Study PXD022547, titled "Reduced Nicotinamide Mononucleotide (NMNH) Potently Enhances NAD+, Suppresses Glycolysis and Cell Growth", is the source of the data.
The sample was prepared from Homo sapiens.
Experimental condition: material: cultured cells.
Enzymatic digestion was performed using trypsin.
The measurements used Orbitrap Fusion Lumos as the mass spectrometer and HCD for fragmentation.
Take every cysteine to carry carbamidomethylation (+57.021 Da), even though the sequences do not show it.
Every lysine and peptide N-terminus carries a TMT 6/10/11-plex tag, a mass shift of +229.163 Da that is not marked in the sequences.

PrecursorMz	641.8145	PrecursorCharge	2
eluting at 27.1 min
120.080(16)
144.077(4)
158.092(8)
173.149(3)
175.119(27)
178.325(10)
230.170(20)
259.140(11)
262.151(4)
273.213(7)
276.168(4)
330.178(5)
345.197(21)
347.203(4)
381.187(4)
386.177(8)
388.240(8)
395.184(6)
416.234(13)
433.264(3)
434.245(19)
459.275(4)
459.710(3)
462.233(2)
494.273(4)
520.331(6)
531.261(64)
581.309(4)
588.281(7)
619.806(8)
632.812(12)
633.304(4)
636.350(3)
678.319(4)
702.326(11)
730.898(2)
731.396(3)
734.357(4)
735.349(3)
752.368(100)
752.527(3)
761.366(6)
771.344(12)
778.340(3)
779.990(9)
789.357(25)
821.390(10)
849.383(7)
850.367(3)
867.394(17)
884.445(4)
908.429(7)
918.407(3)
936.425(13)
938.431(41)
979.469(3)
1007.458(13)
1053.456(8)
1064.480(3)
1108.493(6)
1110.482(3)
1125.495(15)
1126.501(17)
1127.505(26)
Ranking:
  DAN[+0.9840]GNSFATR | very strong
Modified residues: deamidation on N3
Chemical formula: C50[13C]4H84N15[15N]O20
Cleavages seen: 9 of 9
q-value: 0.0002
Measured neutral mass: 1281.614 Da
Assignments: 120.08 is immonium F, 158.09 is y1-NH3, 175.12 is y1, 230.17 is cleaved tag, 259.14 is y2-NH3, 276.17 is y2, 330.18 is y3-NH3, 345.20 is b1, 347.20 is y3, 388.24 is a2, 416.23 is b2, 494.27 is y4, 531.26 is b3, 581.31 is y5, 588.28 is b4, 632.81 is prec-H2O++, 633.30 is prec-NH3++, 678.32 is y6-NH3, 702.33 is b5, 734.36 is y7-H2O, 735.35 is y7-NH3, 752.37 is y7, 761.37 is a6, 771.34 is b6-H2O, 789.36 is b6, 849.38 is y8-H2O, 850.37 is y8-NH3, 867.39 is y8, 908.43 is a7, 918.41 is b7-H2O, 936.43 is b7, 938.43 is y9, 979.47 is a8, 1007.46 is b8